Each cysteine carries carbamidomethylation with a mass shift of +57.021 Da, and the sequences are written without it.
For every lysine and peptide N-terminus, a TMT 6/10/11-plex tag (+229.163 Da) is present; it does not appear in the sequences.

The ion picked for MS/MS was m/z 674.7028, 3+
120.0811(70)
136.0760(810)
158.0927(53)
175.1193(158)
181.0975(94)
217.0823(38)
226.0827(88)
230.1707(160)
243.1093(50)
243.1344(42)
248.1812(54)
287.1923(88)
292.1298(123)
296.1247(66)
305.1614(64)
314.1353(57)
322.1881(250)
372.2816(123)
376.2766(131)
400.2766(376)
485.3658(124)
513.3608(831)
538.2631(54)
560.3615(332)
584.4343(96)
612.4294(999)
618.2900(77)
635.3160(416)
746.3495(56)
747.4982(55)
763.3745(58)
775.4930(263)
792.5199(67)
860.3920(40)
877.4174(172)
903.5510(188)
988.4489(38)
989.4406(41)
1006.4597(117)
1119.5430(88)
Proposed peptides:
- GLIVYQLENQPSEFR	high
Modified residues: only the fixed ones
Calculated monoisotopic mass: 2021.0785 Da
Explained intensity: 89%
Bond coverage: 13 of 14
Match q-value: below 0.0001
Observed mass: 2021.087 Da
Explained peaks: y1 = 175.12, y2 = 322.19, y4 = 538.26, y5 = 635.32, y6 = 763.37, y7 = 877.42, y8 = 1006.46, y9 = 1119.54, b1 = 287.19, b2 = 400.28, b3 = 513.36, b4 = 612.43, b5 = 775.49, b6 = 903.55, y1-NH3 = 158.09, y2-NH3 = 305.16, y5-NH3 = 618.29, y6-NH3 = 746.35, y7-NH3 = 860.39, y8-H2O = 988.45, y8-NH3 = 989.44, a2 = 372.28, a3 = 485.37, a4 = 584.43, a5 = 747.50, internal-SE = 217.08, internal-NQ = 243.11, internal-LE = 243.13, internal-YQ = 292.13, internal-PSE-H2O = 296.12, internal-PSE = 314.14, immonium F = 120.08, immonium Y = 136.08, whole tag = 230.17

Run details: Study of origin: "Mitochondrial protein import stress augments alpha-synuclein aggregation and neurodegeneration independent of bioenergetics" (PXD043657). Species of origin: Mus musculus. Sample conditions: material: spinal cord, Triton X-100 insoluble fraction; extract: 0.5% Triton X-100 insoluble fraction. Digestion: trypsin. Recorded on Orbitrap Fusion Lumos.